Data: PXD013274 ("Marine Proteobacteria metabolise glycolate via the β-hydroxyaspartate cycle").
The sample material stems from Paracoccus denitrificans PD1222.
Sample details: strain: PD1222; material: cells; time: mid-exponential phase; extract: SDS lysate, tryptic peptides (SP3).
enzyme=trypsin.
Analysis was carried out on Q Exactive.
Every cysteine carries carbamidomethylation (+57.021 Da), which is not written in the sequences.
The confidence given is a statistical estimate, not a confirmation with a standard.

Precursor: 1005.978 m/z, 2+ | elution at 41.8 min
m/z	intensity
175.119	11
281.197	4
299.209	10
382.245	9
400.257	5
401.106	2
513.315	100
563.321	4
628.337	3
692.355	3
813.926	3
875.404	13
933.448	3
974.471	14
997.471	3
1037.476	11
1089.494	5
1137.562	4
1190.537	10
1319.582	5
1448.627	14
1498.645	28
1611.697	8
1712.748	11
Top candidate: KGITYEETDVSCDPQLR
Chance of being right: 99%
PTMs: only the fixed ones | Monoisotopic mass: 2009.9364 Da | Matched intensity: 96% | Cleavages seen: 11 of 16 | Taxon: Paracoccus denitrificans | Order not fixed by the main ion series: K1-I3, S11-C12, P14-L16
Fragment ions:
175.119,y1
513.315,y4
628.337,y5
875.404,y7
974.471,y8
1089.494,y9
1190.537,y10
1319.582,y11
1448.627,y12
1611.697,y13
1712.748,y14
299.209,b3
400.257,b4
563.321,b5
692.355,b6
1037.476,b9
1498.645,b13
281.197,b3-18
382.245,b4-18
997.471,precursor-17^2